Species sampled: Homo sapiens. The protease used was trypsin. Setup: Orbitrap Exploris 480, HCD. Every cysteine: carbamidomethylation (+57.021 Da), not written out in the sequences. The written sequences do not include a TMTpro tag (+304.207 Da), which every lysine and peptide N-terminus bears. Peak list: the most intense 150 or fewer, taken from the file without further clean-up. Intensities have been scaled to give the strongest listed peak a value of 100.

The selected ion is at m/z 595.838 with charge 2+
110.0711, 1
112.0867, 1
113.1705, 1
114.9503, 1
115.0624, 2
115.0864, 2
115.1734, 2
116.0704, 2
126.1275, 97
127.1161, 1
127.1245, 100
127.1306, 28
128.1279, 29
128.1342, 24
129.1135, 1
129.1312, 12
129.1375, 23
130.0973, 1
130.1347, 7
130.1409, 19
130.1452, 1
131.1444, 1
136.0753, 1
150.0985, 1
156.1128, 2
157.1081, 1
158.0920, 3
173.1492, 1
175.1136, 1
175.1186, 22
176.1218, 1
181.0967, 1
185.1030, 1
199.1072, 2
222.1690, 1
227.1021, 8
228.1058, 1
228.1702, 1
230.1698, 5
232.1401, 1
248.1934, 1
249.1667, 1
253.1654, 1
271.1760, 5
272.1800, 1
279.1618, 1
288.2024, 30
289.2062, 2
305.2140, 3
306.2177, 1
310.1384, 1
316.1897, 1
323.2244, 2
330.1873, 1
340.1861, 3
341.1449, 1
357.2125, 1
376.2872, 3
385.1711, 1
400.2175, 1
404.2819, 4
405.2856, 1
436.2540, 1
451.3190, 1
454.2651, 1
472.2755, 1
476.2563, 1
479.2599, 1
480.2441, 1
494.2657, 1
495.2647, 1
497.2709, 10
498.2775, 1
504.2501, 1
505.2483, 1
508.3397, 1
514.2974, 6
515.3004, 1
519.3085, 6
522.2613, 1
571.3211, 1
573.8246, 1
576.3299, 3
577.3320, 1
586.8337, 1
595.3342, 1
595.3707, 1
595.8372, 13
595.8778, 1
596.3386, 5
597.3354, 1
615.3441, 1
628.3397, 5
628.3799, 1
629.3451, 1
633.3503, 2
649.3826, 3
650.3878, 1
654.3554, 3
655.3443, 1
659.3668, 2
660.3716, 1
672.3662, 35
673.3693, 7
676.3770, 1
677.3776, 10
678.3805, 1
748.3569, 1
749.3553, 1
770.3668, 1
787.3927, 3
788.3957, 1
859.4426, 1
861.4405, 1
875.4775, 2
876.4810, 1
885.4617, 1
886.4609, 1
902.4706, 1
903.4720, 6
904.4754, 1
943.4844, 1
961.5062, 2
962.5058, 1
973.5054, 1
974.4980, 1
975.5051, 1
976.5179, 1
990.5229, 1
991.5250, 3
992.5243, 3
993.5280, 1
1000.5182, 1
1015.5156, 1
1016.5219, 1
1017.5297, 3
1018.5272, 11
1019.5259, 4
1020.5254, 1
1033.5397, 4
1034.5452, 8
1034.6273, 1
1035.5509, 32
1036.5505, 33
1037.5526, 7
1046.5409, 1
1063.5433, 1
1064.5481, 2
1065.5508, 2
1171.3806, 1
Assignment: VDGTPEIR
P(correct): 0.99
Formula: C45[13C]7H88N12[15N]2O17
Share of listed intensity explained: 76%
Bond coverage: 6 of 7
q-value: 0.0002
From protein: Titin (TTN, Q8WZ42)
Location: 7970-7977
Organism: Homo sapiens
Order taken from the database: P5-E6
Ions assigned:
112.0867 Imm-R-NH3
126.1275 reporter
127.1245 reporter
127.1306 reporter
128.1279 reporter
128.1342 reporter
129.1135 Imm-R
129.1312 reporter
129.1375 reporter
130.1347 reporter
130.1409 reporter
130.1452 reporter
131.1444 reporter
157.1081 y1-H2O
158.0920 y1-NH3
175.1186 y1
176.1218 y1 iso1
181.0967 internal TP-H2O
199.1072 internal TP
227.1021 internal PE
228.1058 internal PE iso1
271.1760 y2-NH3
272.1800 y2-NH3 iso1
288.2024 y2
289.2062 y2 iso1
305.2140 tag ion
306.2177 tag ion iso1
340.1861 internal PEI
376.2872 a1
385.1711 internal GTPE
400.2175 y3-NH3
404.2819 b1
405.2856 b1 iso1
497.2709 y4-NH3
498.2775 y4-NH3 iso1
514.2974 y4
515.3004 y4 iso1
519.3085 b2
576.3299 b3
577.3320 b3 iso1
586.8337 parent-H2O++
595.8372 parent++
596.3386 parent++ iso1
615.3441 y5
649.3826 a4
650.3878 a4 iso1
654.3554 y6-H2O
655.3443 y6-NH3
659.3668 b4-H2O
660.3716 b4-H2O iso1
672.3662 y6
673.3693 y6 iso1
677.3776 b4
678.3805 b4 iso1
770.3668 y7-NH3
787.3927 y7
788.3957 y7 iso1
875.4775 a6
876.4810 a6 iso1
885.4617 b6-H2O
886.4609 b6-H2O iso1
903.4720 b6
904.4754 b6 iso1